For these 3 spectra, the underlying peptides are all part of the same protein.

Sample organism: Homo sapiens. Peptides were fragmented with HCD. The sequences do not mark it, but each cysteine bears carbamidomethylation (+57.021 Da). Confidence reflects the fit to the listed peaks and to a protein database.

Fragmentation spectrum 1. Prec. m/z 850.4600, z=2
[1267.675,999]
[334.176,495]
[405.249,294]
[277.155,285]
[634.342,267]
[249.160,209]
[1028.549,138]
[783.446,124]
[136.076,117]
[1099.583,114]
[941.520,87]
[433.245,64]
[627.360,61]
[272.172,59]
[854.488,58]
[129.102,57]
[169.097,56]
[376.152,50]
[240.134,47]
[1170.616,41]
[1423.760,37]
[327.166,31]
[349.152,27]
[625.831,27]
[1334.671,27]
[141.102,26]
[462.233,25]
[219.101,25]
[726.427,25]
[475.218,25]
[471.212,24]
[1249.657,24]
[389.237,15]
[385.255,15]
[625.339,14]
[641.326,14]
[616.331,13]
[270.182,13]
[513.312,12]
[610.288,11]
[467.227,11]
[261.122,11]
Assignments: 272.172 y2, 385.255 y3, 513.312 y5, 627.360 y6, 726.427 y7, 783.446 y8, 854.488 y9, 941.520 y10, 1028.549 y11, 1099.583 y12, 1170.616 y13, 1267.675 y14, 634.342 y14^2, 1423.760 y16, 277.155 b2, 334.176 b3, 433.245 b4, 1249.657 y14-H2O, 625.339 y14-H2O^2, 625.831 y14-NH3^2, 249.160 a2, 405.249 a4, 141.102 int. PA-CO, 169.097 int. PA, 240.134 int. PAA, 270.182 int. LGV, 327.166 int. PAAS, 136.076 immonium Y
Candidate peptides:
#1 YLGVPAASSAGVNGALPR, almost certain

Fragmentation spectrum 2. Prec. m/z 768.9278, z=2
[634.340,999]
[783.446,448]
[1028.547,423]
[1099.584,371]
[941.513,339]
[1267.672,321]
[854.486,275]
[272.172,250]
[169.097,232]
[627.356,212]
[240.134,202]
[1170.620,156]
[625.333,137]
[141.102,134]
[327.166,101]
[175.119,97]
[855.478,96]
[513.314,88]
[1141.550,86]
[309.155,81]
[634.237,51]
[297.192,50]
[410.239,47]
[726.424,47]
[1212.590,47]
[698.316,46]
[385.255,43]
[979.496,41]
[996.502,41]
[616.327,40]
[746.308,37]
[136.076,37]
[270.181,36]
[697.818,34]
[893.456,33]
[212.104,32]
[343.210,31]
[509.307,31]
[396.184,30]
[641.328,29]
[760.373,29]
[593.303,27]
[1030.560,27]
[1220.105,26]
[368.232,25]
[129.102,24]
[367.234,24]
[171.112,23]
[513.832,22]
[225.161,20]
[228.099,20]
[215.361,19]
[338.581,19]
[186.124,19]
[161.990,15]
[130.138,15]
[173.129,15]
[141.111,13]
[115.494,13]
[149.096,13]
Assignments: 175.119 y1, 272.172 y2, 385.255 y3, 513.314 y5, 627.356 y6, 726.424 y7, 783.446 y8, 854.486 y9, 941.513 y10, 1028.547 y11, 1099.584 y12, 1170.620 y13, 1267.672 y14, 634.340 y14^2, 171.112 b2, 270.181 b3, 367.234 b4, 509.307 b6, 368.232 y3-NH3, 625.333 y14-H2O^2, 141.102 int. PA-CO, 169.097 int. PA, 240.134 int. PAA, 327.166 int. PAAS
Candidate peptides:
#1 LGVPAASSAGVNGALPR, almost certain

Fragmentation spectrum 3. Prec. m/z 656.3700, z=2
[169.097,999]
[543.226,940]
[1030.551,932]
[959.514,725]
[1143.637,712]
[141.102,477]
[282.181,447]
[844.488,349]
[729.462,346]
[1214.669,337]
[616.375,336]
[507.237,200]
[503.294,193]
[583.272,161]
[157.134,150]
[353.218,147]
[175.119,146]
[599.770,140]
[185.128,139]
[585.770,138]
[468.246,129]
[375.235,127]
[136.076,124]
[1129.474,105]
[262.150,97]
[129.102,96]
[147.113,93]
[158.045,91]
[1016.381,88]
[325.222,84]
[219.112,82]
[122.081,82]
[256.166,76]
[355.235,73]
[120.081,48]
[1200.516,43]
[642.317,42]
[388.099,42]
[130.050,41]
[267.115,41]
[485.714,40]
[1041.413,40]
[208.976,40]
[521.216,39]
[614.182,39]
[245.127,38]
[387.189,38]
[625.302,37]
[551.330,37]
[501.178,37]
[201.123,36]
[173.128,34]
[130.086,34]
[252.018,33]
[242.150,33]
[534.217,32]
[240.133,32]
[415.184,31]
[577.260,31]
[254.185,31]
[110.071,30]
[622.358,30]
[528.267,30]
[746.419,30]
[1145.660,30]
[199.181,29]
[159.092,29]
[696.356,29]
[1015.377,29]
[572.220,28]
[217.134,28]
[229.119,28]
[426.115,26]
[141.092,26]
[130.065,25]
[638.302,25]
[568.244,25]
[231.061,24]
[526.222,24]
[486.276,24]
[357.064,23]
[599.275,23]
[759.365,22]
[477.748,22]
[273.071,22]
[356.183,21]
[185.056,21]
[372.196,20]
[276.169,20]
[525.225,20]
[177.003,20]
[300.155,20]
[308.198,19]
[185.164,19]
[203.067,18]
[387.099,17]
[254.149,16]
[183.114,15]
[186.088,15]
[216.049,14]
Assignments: 175.119 y1, 262.150 y2, 375.235 y3, 503.294 y4, 616.375 y5, 729.462 y6, 844.488 y7, 959.514 y8, 1030.551 y9, 1143.637 y10, 1214.669 y11, 169.097 b2, 282.181 b3, 353.218 b4, 468.246 b5, 583.272 b6, 696.356 b7, 245.127 y2-NH3, 141.102 a2, 254.185 a3, 325.222 a4, 157.134 int. AL-CO, 173.128 int. LS-CO, 183.114 int. LS-H2O, 185.128 int. AL, 201.123 int. LS, 203.067 int. DD-CO, 229.119 int. DI, 231.061 int. DD, 242.150 int. LQ, 256.166 int. ALA, 300.155 int. LAD, 355.235 int. ILQ, 415.184 int. LADD
Candidate peptides:
#1 PALADDILQLSR, almost certain

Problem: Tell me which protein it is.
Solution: Mitoguardin 2 (MIGA2, Q7L4E1).

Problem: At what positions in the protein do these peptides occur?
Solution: PALADDILQLSR (547-558), YLGVPAASSAGVNGALPR (567-584), LGVPAASSAGVNGALPR (568-584).

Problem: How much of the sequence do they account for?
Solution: Out of 593 residues, 30; that is 5%.